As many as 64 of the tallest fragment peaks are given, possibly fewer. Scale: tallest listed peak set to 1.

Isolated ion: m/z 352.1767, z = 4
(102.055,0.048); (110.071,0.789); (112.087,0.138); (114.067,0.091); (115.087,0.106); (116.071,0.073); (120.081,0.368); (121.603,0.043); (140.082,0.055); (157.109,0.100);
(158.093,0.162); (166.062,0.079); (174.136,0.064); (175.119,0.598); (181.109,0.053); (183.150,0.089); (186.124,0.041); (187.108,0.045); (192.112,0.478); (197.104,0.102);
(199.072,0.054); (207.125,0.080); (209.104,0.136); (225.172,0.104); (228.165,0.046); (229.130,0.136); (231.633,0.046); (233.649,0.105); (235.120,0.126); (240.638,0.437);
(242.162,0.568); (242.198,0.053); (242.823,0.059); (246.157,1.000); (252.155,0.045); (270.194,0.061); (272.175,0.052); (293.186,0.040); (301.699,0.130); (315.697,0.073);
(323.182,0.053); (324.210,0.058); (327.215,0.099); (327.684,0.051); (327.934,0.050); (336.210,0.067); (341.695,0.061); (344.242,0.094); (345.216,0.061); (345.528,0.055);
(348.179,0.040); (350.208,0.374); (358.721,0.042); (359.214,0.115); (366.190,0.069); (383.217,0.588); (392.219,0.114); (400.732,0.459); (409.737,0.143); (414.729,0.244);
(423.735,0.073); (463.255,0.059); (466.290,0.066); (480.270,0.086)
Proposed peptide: RIGRFS[Phospho]EPHAR
Confidence: 0.99
Chemical formula: C57H93N22O18P
Precursor mass error: +0.1 ppm
Matched intensity: 71%
Cleavages seen: 8 of 10
Order not shown by the fragments: R1-I2, S6-E7
Fragment matches: 246.157 y2+; 110.071 imm H; 175.119 y1+; 383.217 y3+; 242.162 b4++; 192.112 y3++; 240.638 y4++; 350.208 b6-H3PO4++; 120.081 imm F; 414.729 b7-H3PO4++; 158.093 y1-NH3+; 112.087 imm R-NH3; 209.104 internal-HA; 229.130 y2-NH3+; 235.120 internal-PH; 233.649 b4-NH3++; 157.109 y1-H2O+; 327.215 b3+; 480.270 y4+; 207.125 internal-PH-CO; 315.697 b5++; 366.190 y3-NH3+; 466.290 b4-NH3+; 270.194 b2+; 181.109 internal-HA-CO; 242.198 a2+; 327.684 p-H3PO4++++; 327.934 p-H3PO4++++ isotope; 102.055 imm E

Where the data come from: Species listed for the study: Escherichia coli and Homo sapiens. Sample conditions: material: purified recombinant PKA catalytic subunit; genotype: PKAc W196G; method: nano-LC C18, Orbitrap Fusion, HCD DDA.